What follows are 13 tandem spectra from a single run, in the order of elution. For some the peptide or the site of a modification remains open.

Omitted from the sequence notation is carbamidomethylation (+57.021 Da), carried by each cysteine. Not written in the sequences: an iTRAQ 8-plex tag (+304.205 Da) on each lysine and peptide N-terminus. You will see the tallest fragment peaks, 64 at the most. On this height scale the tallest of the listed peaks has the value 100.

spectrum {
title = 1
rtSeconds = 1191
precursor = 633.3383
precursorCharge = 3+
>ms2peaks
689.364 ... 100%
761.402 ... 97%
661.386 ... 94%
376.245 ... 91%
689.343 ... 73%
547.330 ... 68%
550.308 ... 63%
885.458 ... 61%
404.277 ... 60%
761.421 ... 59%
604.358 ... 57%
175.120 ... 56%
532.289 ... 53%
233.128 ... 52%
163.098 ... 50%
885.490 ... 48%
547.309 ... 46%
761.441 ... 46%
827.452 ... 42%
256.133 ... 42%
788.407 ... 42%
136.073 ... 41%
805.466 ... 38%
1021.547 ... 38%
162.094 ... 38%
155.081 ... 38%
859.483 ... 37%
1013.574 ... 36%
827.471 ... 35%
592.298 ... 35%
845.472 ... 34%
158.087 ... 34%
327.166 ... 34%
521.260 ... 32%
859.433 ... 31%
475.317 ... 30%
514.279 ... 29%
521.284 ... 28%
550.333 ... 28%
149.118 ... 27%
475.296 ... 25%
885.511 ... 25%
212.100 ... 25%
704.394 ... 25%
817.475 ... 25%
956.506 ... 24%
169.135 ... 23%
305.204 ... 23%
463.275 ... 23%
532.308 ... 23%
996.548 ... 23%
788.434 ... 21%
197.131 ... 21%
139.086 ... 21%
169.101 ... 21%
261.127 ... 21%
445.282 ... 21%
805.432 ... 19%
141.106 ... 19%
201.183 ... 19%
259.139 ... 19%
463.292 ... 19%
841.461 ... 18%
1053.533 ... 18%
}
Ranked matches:
  VAEGPSPAPVPASASTR (confidence 90%)
Source protein: A-kinase anchoring protein 13 (AKAP13, A0ABI7ZL75) | Organism: Felis catus
Explained peaks:
* 175.120 = y1
* 259.139 = y2-17
* 327.166 = PASA internal
* 404.277 = b1
* 475.317 = b2
* 521.260 = y5
* 592.298 = y6
* 604.358 = b3
* 661.386 = b4
* 689.364 = y7
* 788.434 = y8
* 817.475 = a6
* 827.452 = b6-18
* 845.472 = b6
* 885.490 = y9
* 956.506 = y10
* 1013.574 = b8

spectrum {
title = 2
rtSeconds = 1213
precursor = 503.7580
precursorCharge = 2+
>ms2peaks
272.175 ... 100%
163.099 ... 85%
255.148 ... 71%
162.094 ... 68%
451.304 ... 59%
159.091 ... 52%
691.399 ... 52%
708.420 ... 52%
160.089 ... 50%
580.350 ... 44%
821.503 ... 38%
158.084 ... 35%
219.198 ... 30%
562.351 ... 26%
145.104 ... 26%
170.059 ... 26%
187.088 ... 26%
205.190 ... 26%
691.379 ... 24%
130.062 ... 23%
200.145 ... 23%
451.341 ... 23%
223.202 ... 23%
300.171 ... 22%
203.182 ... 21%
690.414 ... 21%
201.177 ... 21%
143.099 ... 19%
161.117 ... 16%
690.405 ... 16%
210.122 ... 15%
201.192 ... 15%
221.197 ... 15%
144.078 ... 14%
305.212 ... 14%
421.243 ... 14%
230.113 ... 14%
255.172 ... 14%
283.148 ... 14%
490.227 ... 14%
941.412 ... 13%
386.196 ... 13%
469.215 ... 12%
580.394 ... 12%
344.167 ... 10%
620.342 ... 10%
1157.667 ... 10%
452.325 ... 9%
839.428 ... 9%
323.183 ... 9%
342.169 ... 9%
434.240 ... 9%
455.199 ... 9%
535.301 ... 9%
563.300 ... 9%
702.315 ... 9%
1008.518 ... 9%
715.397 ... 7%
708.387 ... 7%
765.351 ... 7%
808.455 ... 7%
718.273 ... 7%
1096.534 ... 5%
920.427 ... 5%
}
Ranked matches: not identified

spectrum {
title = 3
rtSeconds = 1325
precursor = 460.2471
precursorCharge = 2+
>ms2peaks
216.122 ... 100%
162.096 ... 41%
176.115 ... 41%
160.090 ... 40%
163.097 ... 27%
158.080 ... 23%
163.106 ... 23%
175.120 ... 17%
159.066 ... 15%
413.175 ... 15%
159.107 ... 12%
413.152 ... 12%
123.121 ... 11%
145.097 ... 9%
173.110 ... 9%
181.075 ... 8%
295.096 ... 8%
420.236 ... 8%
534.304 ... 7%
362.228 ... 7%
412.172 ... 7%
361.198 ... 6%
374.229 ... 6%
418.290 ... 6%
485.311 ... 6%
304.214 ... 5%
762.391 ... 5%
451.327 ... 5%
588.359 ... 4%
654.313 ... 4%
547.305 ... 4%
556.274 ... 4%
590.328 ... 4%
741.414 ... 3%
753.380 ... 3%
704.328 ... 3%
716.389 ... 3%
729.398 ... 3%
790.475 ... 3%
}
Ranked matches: unidentified

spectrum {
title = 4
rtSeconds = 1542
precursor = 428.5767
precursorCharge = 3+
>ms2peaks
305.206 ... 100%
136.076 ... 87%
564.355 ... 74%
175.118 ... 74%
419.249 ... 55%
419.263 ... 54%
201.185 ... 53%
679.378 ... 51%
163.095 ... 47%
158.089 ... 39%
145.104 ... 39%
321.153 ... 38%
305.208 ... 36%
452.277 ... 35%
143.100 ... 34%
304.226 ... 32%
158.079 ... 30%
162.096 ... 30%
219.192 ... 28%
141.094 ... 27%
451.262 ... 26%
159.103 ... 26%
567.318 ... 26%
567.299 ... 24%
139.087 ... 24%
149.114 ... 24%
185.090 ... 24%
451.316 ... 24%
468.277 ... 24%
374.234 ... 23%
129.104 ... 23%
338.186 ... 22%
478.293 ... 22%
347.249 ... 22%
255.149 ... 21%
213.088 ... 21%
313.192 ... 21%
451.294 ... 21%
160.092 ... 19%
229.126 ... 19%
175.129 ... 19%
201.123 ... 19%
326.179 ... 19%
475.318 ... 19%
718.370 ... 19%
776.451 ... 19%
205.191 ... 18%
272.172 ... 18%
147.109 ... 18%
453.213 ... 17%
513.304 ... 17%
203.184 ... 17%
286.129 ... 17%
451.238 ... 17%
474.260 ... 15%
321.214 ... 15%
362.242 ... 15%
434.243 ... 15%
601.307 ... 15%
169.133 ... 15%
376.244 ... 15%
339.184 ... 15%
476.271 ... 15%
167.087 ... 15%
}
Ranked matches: no reliable match

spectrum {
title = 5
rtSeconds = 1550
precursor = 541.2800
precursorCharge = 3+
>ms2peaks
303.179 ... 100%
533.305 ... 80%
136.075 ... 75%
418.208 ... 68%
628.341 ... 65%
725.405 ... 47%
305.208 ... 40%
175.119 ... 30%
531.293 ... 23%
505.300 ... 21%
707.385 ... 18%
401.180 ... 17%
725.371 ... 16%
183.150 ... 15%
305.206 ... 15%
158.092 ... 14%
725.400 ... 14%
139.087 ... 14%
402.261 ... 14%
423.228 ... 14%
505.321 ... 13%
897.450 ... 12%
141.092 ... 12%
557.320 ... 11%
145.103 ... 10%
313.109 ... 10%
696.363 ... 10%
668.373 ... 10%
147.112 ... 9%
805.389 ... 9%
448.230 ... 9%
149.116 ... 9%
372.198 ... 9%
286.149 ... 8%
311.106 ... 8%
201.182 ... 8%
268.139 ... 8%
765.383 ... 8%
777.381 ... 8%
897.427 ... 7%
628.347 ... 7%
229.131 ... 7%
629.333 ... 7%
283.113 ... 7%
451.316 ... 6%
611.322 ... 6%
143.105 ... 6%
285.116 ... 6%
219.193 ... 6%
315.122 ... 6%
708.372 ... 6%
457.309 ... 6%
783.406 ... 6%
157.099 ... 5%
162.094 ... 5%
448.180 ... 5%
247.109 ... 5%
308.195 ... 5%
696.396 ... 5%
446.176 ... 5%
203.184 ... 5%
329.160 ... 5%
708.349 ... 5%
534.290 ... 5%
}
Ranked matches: none found

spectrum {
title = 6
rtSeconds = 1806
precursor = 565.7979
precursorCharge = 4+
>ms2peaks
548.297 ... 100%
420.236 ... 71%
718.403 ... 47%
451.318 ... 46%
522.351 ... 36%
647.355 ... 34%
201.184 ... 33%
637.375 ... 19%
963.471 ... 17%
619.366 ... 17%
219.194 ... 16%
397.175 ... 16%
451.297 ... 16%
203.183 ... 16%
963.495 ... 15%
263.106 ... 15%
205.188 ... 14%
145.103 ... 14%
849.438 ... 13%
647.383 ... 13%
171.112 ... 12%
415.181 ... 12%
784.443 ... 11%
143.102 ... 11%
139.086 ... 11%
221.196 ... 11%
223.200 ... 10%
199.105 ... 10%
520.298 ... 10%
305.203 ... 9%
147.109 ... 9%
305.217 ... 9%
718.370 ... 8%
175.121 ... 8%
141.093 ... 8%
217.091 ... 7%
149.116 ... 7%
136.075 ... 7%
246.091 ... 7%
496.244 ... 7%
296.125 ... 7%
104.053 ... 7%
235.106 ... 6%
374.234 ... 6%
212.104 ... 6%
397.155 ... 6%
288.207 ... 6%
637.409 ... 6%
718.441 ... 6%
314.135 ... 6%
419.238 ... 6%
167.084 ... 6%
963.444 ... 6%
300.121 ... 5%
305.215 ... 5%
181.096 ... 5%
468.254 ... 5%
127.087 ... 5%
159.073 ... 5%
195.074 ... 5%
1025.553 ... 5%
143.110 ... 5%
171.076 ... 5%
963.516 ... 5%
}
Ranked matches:
  DQGRCRAWAAFDAK (confidence 80%)
Explained peaks:
* 419.238 = y5-18^2+
* 420.236 = b1
* 451.318 = y1
* 520.298 = a2
* 522.351 = y2
* 548.297 = b2
* 619.366 = y3-18
* 637.375 = y3
* 784.443 = y4

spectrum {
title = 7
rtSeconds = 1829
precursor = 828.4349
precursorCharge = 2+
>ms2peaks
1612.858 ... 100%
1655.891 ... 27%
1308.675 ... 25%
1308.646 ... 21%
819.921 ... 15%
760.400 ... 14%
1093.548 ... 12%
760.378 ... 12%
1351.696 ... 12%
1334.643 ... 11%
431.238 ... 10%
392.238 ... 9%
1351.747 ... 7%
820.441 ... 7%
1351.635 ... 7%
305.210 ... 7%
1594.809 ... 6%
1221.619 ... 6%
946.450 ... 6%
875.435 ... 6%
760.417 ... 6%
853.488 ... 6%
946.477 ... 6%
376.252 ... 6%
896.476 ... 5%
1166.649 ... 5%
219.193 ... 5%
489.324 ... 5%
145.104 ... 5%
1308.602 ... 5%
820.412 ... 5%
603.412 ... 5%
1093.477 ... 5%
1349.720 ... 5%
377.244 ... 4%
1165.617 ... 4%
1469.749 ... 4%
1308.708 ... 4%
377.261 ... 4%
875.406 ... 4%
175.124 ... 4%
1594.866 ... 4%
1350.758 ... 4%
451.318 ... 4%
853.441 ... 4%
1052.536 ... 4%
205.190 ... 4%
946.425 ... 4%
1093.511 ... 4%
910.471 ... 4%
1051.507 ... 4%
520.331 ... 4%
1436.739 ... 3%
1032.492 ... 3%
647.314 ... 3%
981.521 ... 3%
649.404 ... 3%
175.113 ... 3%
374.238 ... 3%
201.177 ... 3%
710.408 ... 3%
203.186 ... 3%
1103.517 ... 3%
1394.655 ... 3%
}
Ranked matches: unassigned

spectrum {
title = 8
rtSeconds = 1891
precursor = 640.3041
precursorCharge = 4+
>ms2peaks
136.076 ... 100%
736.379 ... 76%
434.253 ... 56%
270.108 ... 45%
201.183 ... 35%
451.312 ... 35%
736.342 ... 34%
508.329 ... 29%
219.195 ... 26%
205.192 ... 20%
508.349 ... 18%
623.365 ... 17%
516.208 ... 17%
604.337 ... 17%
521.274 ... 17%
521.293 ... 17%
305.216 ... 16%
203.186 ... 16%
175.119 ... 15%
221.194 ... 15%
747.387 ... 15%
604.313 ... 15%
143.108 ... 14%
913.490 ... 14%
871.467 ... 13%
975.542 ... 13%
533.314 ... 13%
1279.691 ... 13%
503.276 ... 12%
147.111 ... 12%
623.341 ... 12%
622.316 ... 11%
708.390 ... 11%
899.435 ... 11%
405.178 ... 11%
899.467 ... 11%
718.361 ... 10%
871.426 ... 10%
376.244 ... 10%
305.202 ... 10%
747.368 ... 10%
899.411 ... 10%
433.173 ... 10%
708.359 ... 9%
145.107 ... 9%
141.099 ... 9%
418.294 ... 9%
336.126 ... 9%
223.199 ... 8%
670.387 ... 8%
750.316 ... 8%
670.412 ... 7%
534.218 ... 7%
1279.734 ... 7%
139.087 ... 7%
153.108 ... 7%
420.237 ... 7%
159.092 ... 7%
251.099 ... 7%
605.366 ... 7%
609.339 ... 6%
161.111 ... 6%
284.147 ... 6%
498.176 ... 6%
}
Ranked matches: unassigned

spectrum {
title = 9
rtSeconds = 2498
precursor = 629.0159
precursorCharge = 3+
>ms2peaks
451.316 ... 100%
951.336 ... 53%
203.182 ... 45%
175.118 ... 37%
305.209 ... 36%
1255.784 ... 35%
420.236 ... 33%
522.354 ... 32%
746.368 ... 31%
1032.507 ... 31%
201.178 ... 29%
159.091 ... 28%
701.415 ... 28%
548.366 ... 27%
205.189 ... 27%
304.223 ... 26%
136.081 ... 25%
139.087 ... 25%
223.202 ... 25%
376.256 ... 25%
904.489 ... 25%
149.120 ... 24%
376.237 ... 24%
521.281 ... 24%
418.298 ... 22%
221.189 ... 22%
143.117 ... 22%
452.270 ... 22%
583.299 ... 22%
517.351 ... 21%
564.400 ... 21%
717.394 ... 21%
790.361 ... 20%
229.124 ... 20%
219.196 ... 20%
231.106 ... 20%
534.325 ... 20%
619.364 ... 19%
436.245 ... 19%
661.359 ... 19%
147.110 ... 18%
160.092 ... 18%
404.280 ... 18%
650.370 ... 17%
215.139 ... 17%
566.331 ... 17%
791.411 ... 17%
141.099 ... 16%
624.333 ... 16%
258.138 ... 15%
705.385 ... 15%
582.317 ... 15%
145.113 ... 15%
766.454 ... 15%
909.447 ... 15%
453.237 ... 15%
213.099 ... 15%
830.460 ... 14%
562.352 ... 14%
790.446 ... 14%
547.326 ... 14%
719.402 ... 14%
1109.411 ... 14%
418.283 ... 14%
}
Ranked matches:
  DYYYILGIEK (confidence 25%)
Explained peaks:
* 305.209 = whole tag
* 420.236 = b1
* 451.316 = y1
* 562.352 = y2-18
* 583.299 = b2
* 746.368 = b3
* 909.447 = b4

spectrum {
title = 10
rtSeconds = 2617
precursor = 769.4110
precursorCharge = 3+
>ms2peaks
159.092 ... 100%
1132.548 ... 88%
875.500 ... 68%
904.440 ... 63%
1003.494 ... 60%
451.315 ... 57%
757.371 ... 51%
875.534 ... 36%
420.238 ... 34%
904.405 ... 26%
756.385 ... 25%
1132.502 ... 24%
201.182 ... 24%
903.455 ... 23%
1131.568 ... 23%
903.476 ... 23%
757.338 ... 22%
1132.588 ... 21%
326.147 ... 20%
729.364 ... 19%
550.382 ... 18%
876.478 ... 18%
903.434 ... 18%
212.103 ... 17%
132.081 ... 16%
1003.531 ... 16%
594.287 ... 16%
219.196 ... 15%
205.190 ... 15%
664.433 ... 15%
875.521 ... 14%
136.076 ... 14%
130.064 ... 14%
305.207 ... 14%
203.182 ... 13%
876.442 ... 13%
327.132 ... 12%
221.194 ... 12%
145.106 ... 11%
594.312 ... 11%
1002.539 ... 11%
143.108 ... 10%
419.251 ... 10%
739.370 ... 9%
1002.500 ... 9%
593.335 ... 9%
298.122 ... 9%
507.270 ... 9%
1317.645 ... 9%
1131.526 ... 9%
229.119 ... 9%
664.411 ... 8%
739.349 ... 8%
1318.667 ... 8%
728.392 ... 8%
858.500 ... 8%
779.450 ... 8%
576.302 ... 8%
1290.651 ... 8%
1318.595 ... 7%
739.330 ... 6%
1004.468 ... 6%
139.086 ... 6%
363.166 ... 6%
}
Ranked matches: no peptide assigned

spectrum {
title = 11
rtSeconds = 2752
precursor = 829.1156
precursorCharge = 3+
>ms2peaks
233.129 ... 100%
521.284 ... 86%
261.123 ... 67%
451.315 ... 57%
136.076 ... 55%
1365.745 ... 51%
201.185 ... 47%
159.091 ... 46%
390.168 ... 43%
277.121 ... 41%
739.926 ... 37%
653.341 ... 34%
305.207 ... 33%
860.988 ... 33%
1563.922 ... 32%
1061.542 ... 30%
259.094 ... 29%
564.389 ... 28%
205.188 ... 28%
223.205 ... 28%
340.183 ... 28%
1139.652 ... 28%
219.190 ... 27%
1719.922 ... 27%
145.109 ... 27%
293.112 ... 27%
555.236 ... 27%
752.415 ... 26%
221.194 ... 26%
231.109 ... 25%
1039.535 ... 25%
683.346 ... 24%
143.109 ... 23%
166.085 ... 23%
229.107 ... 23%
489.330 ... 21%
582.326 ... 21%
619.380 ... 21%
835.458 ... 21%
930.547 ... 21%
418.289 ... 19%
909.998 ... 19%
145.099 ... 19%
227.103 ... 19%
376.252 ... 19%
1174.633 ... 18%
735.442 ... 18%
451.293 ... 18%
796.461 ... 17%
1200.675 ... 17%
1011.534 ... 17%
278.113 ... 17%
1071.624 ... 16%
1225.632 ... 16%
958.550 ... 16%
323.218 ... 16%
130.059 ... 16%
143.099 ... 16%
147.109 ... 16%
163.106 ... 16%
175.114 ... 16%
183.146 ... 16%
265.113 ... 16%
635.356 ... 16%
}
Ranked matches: unknown

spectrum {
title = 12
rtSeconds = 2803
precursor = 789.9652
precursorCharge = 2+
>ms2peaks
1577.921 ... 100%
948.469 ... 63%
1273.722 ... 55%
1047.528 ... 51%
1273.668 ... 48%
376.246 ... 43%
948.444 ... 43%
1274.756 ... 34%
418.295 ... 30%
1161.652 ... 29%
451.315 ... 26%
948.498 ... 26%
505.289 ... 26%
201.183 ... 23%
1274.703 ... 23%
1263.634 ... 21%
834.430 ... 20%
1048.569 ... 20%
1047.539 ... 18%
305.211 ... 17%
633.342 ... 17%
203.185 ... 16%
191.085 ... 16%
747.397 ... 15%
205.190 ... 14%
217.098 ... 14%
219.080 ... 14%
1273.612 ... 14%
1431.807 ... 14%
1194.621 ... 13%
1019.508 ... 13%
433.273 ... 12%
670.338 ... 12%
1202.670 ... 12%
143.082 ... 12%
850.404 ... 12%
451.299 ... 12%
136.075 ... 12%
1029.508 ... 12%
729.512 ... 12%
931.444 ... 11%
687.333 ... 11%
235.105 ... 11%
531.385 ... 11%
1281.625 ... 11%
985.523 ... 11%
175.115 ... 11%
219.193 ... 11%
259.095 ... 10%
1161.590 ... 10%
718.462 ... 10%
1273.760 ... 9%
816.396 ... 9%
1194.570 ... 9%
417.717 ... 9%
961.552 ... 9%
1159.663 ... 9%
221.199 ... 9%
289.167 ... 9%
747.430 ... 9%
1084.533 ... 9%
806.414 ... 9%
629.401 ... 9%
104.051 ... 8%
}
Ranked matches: unknown

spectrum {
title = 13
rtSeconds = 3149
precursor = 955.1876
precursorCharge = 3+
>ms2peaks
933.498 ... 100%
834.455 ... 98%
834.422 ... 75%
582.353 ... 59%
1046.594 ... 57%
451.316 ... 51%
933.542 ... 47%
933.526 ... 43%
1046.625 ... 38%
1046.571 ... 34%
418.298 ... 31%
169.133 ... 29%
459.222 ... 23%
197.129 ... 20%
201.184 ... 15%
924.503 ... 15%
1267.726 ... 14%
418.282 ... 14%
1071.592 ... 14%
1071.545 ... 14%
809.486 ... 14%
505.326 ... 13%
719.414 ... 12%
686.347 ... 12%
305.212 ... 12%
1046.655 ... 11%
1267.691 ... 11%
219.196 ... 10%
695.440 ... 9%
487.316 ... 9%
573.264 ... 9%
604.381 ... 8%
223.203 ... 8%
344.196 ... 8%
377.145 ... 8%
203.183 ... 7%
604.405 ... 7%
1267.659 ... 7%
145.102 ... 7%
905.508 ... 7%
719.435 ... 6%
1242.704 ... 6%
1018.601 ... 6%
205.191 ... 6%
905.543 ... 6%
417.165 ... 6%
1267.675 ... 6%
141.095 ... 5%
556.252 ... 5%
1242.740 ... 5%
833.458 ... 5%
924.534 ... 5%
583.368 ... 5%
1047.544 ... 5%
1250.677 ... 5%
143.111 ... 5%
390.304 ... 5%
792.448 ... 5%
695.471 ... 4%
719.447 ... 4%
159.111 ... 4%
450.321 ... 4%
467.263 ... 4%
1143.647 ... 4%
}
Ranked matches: no confident match

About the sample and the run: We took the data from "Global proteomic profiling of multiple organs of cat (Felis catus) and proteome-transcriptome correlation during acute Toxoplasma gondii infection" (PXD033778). Source organism: Felis catus. Sample details: time: 7 days post-infection. Proteins were subjected to digestion with trypsin. The data come from TripleTOF 5600.